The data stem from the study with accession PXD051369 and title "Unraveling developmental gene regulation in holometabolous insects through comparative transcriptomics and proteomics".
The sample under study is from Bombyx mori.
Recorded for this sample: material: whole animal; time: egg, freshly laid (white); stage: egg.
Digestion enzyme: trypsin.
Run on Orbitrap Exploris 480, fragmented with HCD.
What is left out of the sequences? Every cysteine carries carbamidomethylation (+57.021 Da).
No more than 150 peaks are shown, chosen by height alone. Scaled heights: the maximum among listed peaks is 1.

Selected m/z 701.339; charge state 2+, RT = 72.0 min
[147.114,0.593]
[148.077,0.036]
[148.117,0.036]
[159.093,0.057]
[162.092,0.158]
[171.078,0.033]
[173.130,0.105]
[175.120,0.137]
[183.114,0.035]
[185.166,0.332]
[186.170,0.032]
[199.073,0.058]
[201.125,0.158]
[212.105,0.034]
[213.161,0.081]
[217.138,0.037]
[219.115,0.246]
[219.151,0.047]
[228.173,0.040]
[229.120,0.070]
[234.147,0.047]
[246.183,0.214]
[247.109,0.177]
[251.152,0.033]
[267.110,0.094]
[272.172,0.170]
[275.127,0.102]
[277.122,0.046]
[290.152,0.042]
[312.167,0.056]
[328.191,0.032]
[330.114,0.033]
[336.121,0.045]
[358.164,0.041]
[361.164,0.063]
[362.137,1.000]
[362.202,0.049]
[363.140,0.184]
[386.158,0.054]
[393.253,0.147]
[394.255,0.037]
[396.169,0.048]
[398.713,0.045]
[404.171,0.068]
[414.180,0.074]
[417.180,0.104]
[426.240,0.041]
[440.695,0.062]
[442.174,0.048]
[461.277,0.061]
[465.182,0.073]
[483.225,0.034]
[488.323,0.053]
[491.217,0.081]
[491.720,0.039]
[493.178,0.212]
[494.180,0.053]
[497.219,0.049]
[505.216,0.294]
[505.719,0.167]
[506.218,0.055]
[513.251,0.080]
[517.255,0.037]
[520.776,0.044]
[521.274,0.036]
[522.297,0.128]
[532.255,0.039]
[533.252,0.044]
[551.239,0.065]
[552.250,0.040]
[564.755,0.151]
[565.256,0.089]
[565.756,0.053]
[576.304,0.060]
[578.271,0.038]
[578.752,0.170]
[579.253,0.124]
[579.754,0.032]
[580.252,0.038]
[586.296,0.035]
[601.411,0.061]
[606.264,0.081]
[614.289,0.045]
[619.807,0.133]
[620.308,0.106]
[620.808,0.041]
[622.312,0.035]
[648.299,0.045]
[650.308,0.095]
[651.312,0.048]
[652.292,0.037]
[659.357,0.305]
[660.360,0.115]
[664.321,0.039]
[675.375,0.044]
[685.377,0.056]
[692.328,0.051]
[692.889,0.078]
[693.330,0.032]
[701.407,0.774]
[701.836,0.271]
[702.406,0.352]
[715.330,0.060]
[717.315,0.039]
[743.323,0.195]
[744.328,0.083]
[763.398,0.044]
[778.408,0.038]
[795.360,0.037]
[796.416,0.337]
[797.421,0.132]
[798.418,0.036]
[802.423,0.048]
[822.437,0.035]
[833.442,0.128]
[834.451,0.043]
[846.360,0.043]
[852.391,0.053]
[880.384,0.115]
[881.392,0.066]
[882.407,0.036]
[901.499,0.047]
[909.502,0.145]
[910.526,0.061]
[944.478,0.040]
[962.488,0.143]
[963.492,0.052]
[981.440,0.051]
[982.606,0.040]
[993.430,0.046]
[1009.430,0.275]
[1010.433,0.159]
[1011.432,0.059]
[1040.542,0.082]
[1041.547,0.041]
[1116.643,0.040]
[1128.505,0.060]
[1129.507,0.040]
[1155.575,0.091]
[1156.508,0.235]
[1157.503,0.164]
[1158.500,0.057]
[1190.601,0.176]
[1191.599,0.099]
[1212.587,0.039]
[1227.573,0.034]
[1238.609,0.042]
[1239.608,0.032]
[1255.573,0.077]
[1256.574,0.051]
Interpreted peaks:
147.114 → y1
246.183 → y2
393.253 → y3
522.297 → y4
659.357 → y5
796.416 → y6
398.713 → y6^2+
909.502 → y7
1040.542 → y8
520.776 → y8^2+
1155.575 → y9
1212.587 → y10
247.109 → b2
362.137 → b3
493.178 → b4
606.264 → b5
743.323 → b6
880.384 → b7
440.695 → b7^2+
1009.430 → b8
505.216 → b8^2+
578.752 → b9^2+
1255.573 → b10
228.173 → y2-H2O
778.408 → y6-H2O
162.092 → a1
219.115 → a2
465.182 → a4
578.271 → a5
715.330 → a6
852.391 → a7
1227.573 → a10
692.328 → precursor-H2O^2+
251.152 → int(LH)
267.110 → int(HE)
275.127 → int(HH)
277.122 → int(EF)
386.158 → int(HHE-H2O)
396.169 → int(HEF-H2O)
404.171 → int(HHE)
414.180 → int(HEF)
417.180 → int(GDML)
497.219 → int(DMLH)
513.251 → int(HEFV)
517.255 → int(LHHE)
551.239 → int(HHEF)
148.117 → y1 isotope
363.140 → b3 isotope
394.255 → y3 isotope
494.180 → b4 isotope
505.719 → b8^2+ isotope
506.218 → b8^2+ 2nd isotope
521.274 → y8^2+ isotope
579.253 → b9^2+ isotope
579.754 → b9^2+ 2nd isotope
580.252 → b9^2+ 3rd isotope
660.360 → y5 isotope
744.328 → b6 isotope
797.421 → y6 isotope
798.418 → y6 2nd isotope
881.392 → b7 isotope
1010.433 → b8 isotope
1011.432 → b8 2nd isotope
1041.547 → y8 isotope
1256.574 → b10 isotope
Ranked matches:
  (+26)-YGDMLHHEFVK (confidence 80%)
Measured neutral mass: 1400.663 Da